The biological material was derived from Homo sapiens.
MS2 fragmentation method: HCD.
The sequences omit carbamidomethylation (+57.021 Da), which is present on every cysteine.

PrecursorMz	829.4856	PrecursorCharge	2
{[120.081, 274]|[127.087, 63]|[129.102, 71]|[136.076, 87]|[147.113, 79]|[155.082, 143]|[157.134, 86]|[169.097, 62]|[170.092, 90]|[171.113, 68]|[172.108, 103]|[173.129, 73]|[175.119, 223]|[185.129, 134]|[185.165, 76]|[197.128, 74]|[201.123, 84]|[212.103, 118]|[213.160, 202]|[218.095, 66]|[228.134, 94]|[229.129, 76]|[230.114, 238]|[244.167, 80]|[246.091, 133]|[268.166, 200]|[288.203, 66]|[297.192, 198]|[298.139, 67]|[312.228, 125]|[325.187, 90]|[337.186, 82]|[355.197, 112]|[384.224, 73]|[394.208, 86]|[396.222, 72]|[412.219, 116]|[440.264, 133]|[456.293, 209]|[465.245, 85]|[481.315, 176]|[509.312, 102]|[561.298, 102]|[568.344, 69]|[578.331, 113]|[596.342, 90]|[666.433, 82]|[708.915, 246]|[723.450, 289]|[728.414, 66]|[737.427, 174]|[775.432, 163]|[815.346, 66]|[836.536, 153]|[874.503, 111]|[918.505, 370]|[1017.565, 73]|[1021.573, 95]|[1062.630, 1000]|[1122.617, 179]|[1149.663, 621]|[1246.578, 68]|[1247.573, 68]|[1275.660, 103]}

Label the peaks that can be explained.
175.119 → y1
288.203 → y2
456.293 → y4
666.433 → y6
723.450 → y7
836.536 → y8
1062.630 → y10
1149.663 → y11
708.915 → y14++
737.427 → y15++
185.129 → b2
396.222 → b5
509.312 → b6
596.342 → b7
728.414 → y15-H2O++
578.331 → b7-H2O
157.134 → a2
481.315 → a6
568.344 → a7
127.087 → internal GP-CO
155.082 → internal GP
169.097 → internal PA
171.113 → internal LG
173.129 → internal LS-CO
201.123 → internal LS
212.103 → internal GPG
268.166 → internal LGP
325.187 → internal LGPG
355.197 → internal PGLS

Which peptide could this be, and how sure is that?
ALGPGLSPELGPLPALR, very high, 99%

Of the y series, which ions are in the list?
y1, y2, y4, y6, y7, y8, y10, y11, y14 and y15.

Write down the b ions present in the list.
b2, b5, b6 and b7.

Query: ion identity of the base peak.
That's y10 at m/z 1062.630, in other words the last 10 residues (PELGPLPALR), charge 1+.

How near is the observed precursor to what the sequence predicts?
+0.2 ppm, based on a calculated m/z of 829.4854.